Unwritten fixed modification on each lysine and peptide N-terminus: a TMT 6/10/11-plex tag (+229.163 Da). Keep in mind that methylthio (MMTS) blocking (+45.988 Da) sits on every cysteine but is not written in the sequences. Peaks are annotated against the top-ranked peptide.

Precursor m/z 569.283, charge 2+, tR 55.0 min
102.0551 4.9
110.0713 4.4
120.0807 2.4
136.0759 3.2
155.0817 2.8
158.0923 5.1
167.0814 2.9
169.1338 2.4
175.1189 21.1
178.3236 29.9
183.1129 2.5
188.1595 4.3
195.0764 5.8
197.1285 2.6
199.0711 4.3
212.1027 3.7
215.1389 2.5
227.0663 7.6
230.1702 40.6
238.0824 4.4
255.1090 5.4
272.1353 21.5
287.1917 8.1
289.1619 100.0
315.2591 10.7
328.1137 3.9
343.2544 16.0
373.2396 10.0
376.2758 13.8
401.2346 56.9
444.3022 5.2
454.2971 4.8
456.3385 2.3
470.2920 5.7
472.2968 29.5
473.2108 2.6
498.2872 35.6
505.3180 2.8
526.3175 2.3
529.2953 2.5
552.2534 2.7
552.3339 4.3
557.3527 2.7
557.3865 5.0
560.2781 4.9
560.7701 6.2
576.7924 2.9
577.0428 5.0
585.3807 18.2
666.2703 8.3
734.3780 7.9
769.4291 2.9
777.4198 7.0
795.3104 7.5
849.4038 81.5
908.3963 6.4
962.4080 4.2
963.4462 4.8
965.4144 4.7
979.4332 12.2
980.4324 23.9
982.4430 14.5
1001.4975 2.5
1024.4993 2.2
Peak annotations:
mz,ion
175.1189,y(1) +R
289.1619,y(2) +N
666.2703,y(5) +LCD
795.3104,y(6) +E
343.2544,b(1) +L
472.2968,b(2) +E
585.3807,b(3) +L
734.3780,b(4) +C
849.4038,b(5) +D
963.4462,b(6) +N
158.0923,y(1)-17
272.1353,y(2)-17
315.2591,a(1)
444.3022,a(2)
557.3865,a(3)
560.2781,precursor-18(2+)
560.7701,precursor-17(2+)
102.0551,imm E
230.1702,whole tag
Putative peptide: LELCDNR, 99%
Modified residues: only the fixed ones
Molecular formula: C43[13C]4H81N12[15N]O15S2
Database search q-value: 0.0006

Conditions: Taxonomy: Mus musculus. Recorded for this sample: strain: C57BL/6J; material: quadriceps muscle; extract: TiO2 phosphopeptide enrichment (acetyl-lysine flow-through); sex: male; mixed groups: young, aged, aged + Corylin, pooled reference. The digesting enzyme was trypsin. Note that the instrument was Orbitrap Fusion Lumos.